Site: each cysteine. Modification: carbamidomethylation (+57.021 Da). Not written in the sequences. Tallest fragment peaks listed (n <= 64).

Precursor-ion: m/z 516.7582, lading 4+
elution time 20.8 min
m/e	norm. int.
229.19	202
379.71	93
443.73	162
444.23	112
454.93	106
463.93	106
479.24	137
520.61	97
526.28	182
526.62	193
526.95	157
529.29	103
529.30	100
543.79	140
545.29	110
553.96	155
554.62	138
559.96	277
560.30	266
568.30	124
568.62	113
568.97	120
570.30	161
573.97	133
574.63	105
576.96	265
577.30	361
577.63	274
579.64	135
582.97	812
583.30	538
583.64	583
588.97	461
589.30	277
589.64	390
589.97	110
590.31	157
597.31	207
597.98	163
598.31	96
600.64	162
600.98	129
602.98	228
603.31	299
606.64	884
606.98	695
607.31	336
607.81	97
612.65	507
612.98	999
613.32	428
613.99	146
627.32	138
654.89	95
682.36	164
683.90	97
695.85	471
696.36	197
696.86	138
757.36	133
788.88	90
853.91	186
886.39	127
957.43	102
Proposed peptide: (+42.01)-ADERKDEAKAPHWTSAPL (prob. 0.80); or ADERK(+42.01)DEAKAPHWTSAPL (prob. 0.15)
Same sequence; the site is what is uncertain.
From protein: Microtubule-associated protein 2 (MAP2, P11137)
Position in protein: 2-19
Organism: Homo sapiens
Measured neutral mass: 2063.004 Da
Annotated peaks (top candidate): 454.93: y8++, 589.64: y11++ +AKA, 853.91: y15++, 757.36: b6+, 886.39: b7+ +E, 443.73: b7++, 957.43: b8+ +A, 479.24: b8++, 627.32: b11++ +KAP, 695.85: b12++ +H, 788.88: b13++ +W, 588.97: b15+++ +TS, 229.19: y2+ or b2+, 612.65: b16+++ or y16+++

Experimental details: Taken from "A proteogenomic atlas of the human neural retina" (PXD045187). Sample origin: Homo sapiens. The sample: material: neural retina; clinical group: healthy (no visual impairment). The proteins underwent chymotrypsin digestion. The mass spectrometer used for acquisition was timsTOF Pro 2. Fragment m/z values are accurate only to about 0.5.